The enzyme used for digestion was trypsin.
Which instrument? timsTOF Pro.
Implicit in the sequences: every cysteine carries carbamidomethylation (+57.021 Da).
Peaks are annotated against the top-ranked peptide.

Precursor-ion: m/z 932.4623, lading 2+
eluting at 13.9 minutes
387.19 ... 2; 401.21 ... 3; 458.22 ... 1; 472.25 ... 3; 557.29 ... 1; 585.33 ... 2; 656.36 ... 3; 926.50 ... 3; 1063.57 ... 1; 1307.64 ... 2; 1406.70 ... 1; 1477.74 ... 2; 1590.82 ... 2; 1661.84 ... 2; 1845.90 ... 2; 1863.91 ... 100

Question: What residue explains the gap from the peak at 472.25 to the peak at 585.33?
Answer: Measured gap 113.08 versus residue mass 113.08: a match to leucine or isoleucine (L/I).

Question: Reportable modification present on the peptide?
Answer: Modifications to report: none.

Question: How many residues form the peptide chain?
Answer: Peptide length = 18 residues.

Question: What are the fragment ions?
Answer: 387.19: b4 | 401.21: y3 | 458.22: b5 | 472.25: y4 | 557.29: b6 | 585.33: y5 | 656.36: y6 | 926.50: y9 | 1063.57: y10 | 1307.64: y12 | 1406.70: y13 | 1477.74: y14 | 1590.82: y15 | 1661.84: y16 | 1863.91: p

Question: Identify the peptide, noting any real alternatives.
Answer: SDAIAVDEHGNVALAPER
Probability: 99%
Other contenders: n/a

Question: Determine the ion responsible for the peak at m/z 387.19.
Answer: The m/z 387.19 peak is b4, meaning the first 4 residues (SDAI), charge 1+.

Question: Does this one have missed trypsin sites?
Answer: Zero.

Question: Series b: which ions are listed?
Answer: b4, b5 and b6.

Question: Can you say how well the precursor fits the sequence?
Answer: Calculation gives m/z 932.4634, hence an error of -1.2 ppm.